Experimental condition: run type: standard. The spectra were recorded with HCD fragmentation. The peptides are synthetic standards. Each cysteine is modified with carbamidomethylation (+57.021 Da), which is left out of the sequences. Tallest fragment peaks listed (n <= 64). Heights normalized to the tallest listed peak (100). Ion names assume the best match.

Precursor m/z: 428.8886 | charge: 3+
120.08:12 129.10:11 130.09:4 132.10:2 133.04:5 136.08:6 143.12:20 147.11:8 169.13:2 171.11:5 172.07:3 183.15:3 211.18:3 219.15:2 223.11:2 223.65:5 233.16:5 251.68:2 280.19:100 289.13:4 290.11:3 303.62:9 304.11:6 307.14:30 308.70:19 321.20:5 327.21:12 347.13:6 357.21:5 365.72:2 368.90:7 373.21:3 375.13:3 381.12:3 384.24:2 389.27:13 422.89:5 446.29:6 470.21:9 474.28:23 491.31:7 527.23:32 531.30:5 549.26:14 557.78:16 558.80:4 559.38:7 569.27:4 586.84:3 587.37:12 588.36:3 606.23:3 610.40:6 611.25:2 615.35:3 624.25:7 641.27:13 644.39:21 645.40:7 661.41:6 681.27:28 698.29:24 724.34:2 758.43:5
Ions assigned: 147.11: y1 +K | 307.14: y2 +C | 470.21: y3 +Y | 527.23: y4 +G | 641.27: y5 +N | 698.29: y6 +G | 557.78: y9²⁺ +RFI | 171.11: b2 +GI | 327.21: b3 +R | 474.28: b4 +F | 587.37: b5 +I | 644.39: b6 +G | 758.43: b7 +N | 129.10: y1-H2O | 130.09: y1-NH3 | 289.13: y2-H2O | 290.11: y2-NH3 | 624.25: y5-NH3 | 681.27: y6-NH3 | 549.26: y9-NH3²⁺ | 143.12: a2 | 446.29: a4 | 422.89: precursor-H2O³⁺ | 172.07: GN internal | 381.12: GYC internal | 120.08: imm(F) | 133.04: imm(C(cam)) | 136.08: imm(Y)
Proposed peptides:
1. GIRFIGNGYCK 99%
PTMs: only the fixed ones
Mass error: -0.4 ppm
Explained intensity: 56%
Bond coverage: 9 of 10
Stretches of unproven order: G1-I2